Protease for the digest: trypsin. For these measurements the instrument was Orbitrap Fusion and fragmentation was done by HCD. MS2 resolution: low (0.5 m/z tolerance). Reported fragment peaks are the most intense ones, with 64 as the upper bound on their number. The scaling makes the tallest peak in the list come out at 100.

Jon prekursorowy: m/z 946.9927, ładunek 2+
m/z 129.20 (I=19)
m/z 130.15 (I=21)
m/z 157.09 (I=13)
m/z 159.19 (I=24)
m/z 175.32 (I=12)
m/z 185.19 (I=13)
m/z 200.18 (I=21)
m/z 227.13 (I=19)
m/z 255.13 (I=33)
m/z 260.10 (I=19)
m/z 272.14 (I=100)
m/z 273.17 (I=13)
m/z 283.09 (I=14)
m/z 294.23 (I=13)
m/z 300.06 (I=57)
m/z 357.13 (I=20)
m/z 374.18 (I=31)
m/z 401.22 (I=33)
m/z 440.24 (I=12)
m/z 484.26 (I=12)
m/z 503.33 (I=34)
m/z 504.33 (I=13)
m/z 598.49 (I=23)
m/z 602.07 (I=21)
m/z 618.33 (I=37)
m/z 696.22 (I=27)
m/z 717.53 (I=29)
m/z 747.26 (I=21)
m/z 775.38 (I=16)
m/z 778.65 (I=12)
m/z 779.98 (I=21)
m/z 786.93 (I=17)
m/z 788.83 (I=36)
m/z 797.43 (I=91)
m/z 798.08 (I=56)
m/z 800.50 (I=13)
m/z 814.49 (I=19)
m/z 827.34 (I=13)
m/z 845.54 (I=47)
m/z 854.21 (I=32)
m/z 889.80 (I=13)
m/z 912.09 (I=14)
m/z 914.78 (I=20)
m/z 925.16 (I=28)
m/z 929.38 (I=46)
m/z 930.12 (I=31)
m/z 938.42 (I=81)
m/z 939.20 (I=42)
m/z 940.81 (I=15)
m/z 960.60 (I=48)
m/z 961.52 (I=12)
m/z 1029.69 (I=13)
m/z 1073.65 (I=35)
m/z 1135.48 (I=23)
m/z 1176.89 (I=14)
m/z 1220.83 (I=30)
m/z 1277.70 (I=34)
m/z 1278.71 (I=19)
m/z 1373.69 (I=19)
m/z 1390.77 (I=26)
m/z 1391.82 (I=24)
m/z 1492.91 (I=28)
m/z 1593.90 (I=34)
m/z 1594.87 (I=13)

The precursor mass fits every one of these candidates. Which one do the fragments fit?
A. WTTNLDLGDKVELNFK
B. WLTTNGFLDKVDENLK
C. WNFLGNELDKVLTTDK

Candidate B, WLTTNGFLDKVDENLK. b and y ions with a match: 7 for A, 20 for B and 2 for C.

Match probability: 0.99
Fragment assignments:
129.20: y1-H2O
130.15: y1-NH3
272.14: a2
374.18: y3
401.22: b3
484.26: b4-H2O
503.33: y4
504.33: y4 13C
598.49: b5-H2O
602.07: y10-H2O^2
618.33: y5
717.53: y6
747.26: y13^2
797.43: y14^2
845.54: y7
854.21: y15^2
938.42: precursor-H2O^2
960.60: y8
961.52: y8 13C
1073.65: y9
1220.83: y10
1277.70: y11
1278.71: y11 13C
1373.69: b12-NH3
1390.77: b12
1391.82: y12
1492.91: y13
1593.90: y14
1594.87: y14 13C